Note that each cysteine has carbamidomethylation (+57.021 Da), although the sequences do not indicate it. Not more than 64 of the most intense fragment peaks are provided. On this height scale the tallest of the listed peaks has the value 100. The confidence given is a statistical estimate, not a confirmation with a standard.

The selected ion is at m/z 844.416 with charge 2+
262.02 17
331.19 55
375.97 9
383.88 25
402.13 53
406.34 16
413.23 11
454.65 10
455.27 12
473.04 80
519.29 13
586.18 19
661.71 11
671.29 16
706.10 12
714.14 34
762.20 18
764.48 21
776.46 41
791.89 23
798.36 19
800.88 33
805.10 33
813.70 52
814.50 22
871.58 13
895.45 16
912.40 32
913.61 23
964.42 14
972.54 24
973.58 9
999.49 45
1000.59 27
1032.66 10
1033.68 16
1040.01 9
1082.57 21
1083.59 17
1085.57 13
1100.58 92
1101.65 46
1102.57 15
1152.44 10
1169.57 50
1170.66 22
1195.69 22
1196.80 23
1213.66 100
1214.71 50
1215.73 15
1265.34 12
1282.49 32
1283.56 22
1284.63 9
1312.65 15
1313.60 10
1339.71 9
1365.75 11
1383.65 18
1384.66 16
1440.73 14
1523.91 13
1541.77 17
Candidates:
* FNNVLTSNGAEITGTK plus a sodium ion in place of a proton (+21.982 Da), site not determined, 0.90
Observed mass: 1686.817 Da
Peaks accounted for: y4+ (406.34); y5+ +I (519.29); y8+ +GAE(na) (798.36); y9+ +N (912.40); y10+ +S (999.49); y11+ +T (1100.58); y12+ +L (1213.66); y13+ +V (1312.65); y14++ +N (714.14); b2+ +FN (262.02); b7+ (776.46); b11+ (1169.57); b13+ +IT (1383.65); b14+ +G (1440.73); b15+ +T (1541.77); y9-NH3+ (895.45); y11-H2O+ (1082.57); b11-NH3+ (1152.44); b13-H2O+ (1365.75); y10+ M+1 (1000.59); y11-H2O+ M+1 (1083.59); y11+ M+1 (1101.65); b11+ M+1 (1170.66); y12+ M+1 (1214.71); y13+ M+1 (1313.60); b13+ M+1 (1384.66)

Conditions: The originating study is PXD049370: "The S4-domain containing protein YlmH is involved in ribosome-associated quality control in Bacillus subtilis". The sample material stems from Bacillus subtilis subsp. subtilis str. 168. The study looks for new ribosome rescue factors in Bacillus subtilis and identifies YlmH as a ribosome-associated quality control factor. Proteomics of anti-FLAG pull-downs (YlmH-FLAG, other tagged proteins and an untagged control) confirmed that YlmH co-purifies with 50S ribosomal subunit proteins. Sample conditions: strain: 168; material: cells; medium: LB; extract: anti-FLAG affinity pull-down, in-gel tryptic digest. Enzymatic digestion was performed using trypsin. Spectra were acquired on Q Exactive Plus. The fragment scans are low resolution (about ±0.5 m/z).